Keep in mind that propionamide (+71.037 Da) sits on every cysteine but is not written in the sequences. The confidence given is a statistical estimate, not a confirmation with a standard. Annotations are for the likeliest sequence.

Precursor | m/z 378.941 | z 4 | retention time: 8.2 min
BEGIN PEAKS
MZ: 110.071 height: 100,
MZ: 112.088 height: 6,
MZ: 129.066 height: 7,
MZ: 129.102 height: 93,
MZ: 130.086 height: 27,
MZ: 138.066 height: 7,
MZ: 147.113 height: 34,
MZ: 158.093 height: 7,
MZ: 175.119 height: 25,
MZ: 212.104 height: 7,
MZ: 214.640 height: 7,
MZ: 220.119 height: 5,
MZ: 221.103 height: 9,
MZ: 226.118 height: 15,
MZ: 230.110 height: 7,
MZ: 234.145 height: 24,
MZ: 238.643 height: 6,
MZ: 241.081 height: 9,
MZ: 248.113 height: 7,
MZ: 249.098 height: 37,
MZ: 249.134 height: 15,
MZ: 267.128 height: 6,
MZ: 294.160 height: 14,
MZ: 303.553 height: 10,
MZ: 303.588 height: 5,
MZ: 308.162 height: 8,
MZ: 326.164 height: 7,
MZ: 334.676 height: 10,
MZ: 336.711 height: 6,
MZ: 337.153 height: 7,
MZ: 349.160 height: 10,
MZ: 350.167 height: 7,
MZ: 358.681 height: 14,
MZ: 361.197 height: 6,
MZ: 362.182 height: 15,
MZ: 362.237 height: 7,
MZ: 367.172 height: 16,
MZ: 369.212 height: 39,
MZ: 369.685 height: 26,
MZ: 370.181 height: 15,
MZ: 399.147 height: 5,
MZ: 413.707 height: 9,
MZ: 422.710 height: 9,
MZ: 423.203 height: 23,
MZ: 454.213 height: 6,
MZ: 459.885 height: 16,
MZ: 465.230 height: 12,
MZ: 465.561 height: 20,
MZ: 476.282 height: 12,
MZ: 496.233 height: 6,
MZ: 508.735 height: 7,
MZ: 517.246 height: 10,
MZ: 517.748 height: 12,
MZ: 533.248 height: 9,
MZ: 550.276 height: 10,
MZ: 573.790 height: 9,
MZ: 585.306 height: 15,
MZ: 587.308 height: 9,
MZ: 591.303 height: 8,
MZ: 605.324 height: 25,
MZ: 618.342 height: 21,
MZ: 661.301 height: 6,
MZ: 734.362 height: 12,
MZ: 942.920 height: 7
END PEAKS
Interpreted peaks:
147.113,y1 +K
234.145,y2 +S
362.237,y3 +K
476.282,y4 +N
238.643,y4²⁺
605.324,y5 +E
734.362,y6 +E
517.246,y9²⁺ +GNQ
573.790,y10²⁺ +I
230.110,b2 +TQ
367.172,b3 +H
326.164,b6²⁺ +IGN
129.102,y1-H2O
130.086,y1-NH3
587.308,y5-H2O
294.160,y5-H2O²⁺
358.681,y6-H2O²⁺
422.710,y7-H2O²⁺
423.203,y7-NH3²⁺
508.735,y9-NH3²⁺
212.104,b2-H2O
349.160,b3-H2O
110.071,imm. H
517.748,y9²⁺ M+1
Plausible peptides:
#1 TQHIGNQEENKSK, probability 0.99
Modifications: none
Monoisotopic mass: 1511.7328 Da
Backbone bonds with an ion: 10 of 12
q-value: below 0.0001
Source protein: Receptor-type tyrosine-protein phosphatase C (PTPRC, A0AAA9S9Q3)
Order taken from the database: T1-Q2, G5-N6

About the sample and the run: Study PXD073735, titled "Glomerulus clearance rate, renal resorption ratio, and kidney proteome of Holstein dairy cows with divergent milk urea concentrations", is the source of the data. The analysed material came from Bos taurus. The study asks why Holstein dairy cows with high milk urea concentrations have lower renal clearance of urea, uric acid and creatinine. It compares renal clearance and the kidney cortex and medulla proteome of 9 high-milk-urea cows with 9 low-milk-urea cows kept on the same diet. Experimental condition: strain: German Holstein; material: kidney cortex and medulla; medium: total mixed ration, 15% crude protein. The digesting enzyme was trypsin. Acquired on Q Exactive HF.